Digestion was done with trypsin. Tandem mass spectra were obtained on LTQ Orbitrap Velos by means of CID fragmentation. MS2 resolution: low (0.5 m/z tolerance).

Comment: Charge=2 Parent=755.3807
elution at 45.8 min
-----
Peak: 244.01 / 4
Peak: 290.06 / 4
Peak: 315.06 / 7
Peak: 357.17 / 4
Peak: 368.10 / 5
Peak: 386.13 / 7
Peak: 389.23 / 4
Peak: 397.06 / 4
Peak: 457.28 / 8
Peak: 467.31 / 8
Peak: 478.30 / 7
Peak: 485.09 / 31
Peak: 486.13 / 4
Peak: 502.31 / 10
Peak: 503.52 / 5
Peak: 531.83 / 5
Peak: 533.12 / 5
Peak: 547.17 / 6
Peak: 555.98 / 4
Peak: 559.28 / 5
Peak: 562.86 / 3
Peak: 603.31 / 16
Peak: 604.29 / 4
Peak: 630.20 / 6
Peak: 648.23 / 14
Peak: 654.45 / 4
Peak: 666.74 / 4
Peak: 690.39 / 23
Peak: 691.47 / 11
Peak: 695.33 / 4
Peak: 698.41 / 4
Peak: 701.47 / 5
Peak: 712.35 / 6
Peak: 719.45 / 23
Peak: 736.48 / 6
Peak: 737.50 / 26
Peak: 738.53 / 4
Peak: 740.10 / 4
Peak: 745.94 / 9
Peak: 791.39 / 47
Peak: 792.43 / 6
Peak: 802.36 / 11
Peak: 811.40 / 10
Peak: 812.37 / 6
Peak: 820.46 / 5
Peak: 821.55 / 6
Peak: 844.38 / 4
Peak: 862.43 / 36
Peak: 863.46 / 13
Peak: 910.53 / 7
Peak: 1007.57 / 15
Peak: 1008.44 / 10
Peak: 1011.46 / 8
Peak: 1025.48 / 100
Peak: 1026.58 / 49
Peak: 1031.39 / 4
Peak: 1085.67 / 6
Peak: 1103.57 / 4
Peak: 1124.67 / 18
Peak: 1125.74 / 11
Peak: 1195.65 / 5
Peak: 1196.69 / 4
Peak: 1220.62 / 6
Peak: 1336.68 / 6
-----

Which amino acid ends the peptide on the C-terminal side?
That is arginine (R).

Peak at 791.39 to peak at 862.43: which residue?
A residue mass of 71.04, that of alanine (A), matches the observed gap of 71.04.

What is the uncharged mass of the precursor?
First m/z − 1.00728, then × 2: 1508.747 Da.

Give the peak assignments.
290.06 (y2 +DR), 389.23 (y3 +V), 502.31 (y4 +I), 603.31 (y5 +T), 690.39 (y6 +S), 791.39 (y7 +T), 862.43 (y8 +A), 1025.48 (y9 +Y), 1124.67 (y10 +V), 562.86 (y10^2), 1195.65 (y11 +A), 315.06 (b4), 386.13 (b5 +A), 485.09 (b6 +V), 648.23 (b7 +Y), 719.45 (b8 +A), 820.46 (b9 +T), 1220.62 (b13), 844.38 (y8-H2O), 1007.57 (y9-H2O), 368.10 (b5-H2O), 467.31 (b6-H2O), 630.20 (b7-H2O), 802.36 (b9-H2O), 1103.57 (b12-H2O), 457.28 (a6), 486.13 (b6 13C), 604.29 (y5 13C), 863.46 (y8 13C), 1026.58 (y9 13C), 1125.74 (y10 13C), 1196.69 (y11 13C)

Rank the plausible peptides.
{"AGADAVYATSTIVDR": "very high"}